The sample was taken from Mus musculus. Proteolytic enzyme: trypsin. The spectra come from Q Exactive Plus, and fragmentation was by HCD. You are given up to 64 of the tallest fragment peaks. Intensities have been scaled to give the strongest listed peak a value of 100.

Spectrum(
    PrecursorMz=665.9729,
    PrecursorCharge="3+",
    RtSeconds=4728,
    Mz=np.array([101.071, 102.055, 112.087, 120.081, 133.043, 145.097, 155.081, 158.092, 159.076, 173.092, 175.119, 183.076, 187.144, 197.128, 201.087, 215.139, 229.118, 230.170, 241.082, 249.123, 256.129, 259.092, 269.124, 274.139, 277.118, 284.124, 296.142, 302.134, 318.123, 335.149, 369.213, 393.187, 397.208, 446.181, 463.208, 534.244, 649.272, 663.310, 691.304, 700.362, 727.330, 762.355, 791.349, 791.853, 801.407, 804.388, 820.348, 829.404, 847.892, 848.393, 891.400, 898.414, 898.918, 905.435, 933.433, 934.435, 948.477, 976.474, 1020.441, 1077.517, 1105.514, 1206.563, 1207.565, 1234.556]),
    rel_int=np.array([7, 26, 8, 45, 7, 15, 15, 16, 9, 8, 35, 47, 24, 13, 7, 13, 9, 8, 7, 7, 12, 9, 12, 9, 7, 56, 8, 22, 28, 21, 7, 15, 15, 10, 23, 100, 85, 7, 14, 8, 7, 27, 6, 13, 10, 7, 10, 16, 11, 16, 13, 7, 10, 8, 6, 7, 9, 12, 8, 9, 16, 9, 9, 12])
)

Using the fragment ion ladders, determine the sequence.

The precursor sits at m/z 665.9729 with charge 3+, so the neutral mass is 1994.897 Da.

Stepping through the y ions from the C-terminus, beginning from water plus a proton (19.018):
y1 175.119: +156.101 = R
y2 335.149: +160.030 = C(+57.02)
y3 463.208: +128.059 = Q
y4 534.244: +71.036 = A
y5 649.272: +115.028 = D
y6 762.355: +113.083 = L/I
y7 891.400: +129.045 = E
y8 1020.441: +129.041 = E
From the last y ion to the intact peptide (MH+): 975.46 = residues left unassigned

b series (read from the N-terminus; start 1.007, a proton):
b2 201.087: +200.080 = a mass that would fit A + E
b3 302.134: +101.047 = T
b(n) 700.362: +398.228 = residues left unassigned
b(n) 829.404: +129.042 = E
b(n) 976.474: +147.070 = F
b(n) 1105.514: +129.040 = E
b(n) 1234.556: +129.042 = E

Combined: [200.080]T[398.228]EFEELDAQC[Carbamidomethyl]R. These steps give only the mass of each gap. L = Leu or Ile.

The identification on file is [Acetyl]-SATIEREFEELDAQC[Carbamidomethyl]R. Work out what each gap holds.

Gap 200.080 -> [Acetyl]-SA (200.080)
Gap 398.228 -> IER (398.228)
Calculated mass 1994.900 Da; observed 1994.897 Da.

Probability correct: 99%
Explained peaks: y1 at 175.119, y2 at 335.149, y3 at 463.208, y4 at 534.244, y5 at 649.272, y6 at 762.355, y7 at 891.400, y8 at 1020.441, y12^2 at 791.349, y13^2 at 847.892, y14^2 at 898.414, b2 at 201.087, b3 at 302.134, b6 at 700.362, b7 at 829.404, b8 at 976.474, b9 at 1105.514, b10 at 1234.556, y1-NH3 at 158.092, y2-NH3 at 318.123, y3-NH3 at 446.181, b2-H2O at 183.076, b3-H2O at 284.124, b4-H2O at 397.208, a1 at 102.055, a2 at 173.092, a3 at 274.139, a7 at 801.407, a8 at 948.477, a9 at 1077.517, a10 at 1206.563, internal TI-CO at 187.144, internal TI-H2O at 197.128, internal TI at 215.139, internal LD at 229.118, internal EE-H2O at 241.082, internal EF-CO at 249.123, internal EE at 259.092, internal EF at 277.118, imm. Q at 101.071, imm. R-NH3 at 112.087, imm. F at 120.081, imm. C(cam) at 133.043, y13^2 iso1 at 848.393, y14^2 iso1 at 898.918, a10 iso1 at 1207.565